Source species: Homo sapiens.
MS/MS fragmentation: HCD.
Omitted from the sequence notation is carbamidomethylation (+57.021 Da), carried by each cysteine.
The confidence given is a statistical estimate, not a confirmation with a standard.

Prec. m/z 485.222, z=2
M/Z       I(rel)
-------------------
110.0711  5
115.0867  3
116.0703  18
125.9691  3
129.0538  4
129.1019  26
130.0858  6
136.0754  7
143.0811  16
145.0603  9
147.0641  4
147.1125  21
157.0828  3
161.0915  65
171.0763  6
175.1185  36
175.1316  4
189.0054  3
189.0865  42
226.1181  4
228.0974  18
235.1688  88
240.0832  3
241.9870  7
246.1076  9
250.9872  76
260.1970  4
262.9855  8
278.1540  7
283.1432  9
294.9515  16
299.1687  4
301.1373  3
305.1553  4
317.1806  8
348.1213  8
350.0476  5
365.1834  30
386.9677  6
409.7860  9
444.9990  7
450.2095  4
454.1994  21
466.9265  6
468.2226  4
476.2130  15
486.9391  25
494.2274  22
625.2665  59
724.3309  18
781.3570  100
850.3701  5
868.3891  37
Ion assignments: 147.11 [y1 +K], 278.15 [y2 +M], 365.18 [y3 +S], 494.23 [y4 +E], 625.27 [y5 +M], 724.33 [y6 +V], 781.36 [y7 +G], 868.39 [y8 +S], 189.09 [b2 +TS], 246.11 [b3 +G], 476.21 [b5 +VM], 129.10 [y1-H2O], 130.09 [y1-NH3], 850.37 [y8-H2O], 171.08 [b2-H2O], 228.10 [b3-H2O], 161.09 [a2], 145.06 [int(SG)], 348.12 [int(MES)]
Proposed peptide: TSGVMESMK (confidence 99%)
PTMs: none
Molecular formula: C38H68N10O15S2
Backbone bonds with an ion: 8 of 8
Protein match: Protein GPR107 (GPR107, Q5VW38)
Protein's organism: Homo sapiens
Precursor neutral mass: 968.429 Da
Order taken from the database: none